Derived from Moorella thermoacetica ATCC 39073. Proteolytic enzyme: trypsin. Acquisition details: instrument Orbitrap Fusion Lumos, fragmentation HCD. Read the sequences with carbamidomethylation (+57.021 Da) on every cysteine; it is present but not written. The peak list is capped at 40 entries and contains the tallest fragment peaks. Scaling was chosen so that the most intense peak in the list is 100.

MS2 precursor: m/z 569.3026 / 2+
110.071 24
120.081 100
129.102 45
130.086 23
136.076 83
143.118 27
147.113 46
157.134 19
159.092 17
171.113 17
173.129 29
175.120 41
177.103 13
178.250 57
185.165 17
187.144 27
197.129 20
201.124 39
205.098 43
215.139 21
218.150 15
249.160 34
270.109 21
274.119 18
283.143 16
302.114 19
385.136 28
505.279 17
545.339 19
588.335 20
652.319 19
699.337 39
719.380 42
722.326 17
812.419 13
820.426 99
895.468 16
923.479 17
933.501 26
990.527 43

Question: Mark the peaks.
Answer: 147.113 -> y1, 218.150 -> y2, 588.335 -> y5, 719.380 -> y6, 820.426 -> y7, 933.501 -> y8, 990.527 -> y9, 205.098 -> b2, 129.102 -> y1-H2O, 130.086 -> y1-NH3, 201.124 -> y2-NH3, 177.103 -> a2, 143.118 -> internal-GL-CO, 171.113 -> internal-GL, 187.144 -> internal-LT-CO, 197.129 -> internal-LT-H2O, 215.139 -> internal-LT, 120.081 -> imm. F

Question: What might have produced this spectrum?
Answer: FGLTMEQLAK
Confidence in the match: 0.99
Close rivals: nothing close

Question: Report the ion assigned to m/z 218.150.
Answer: m/z 218.150 is due to y2, that is, the last 2 residues (AK), charge 1+.

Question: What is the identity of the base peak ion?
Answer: The m/z 120.081 peak is imm. F, meaning the immonium ion of phenylalanine.

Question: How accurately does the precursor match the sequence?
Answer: The expected m/z is 569.3023, making the error +0.6 ppm.

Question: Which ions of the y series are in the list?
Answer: y1, y2, y5, y6, y7, y8 and y9.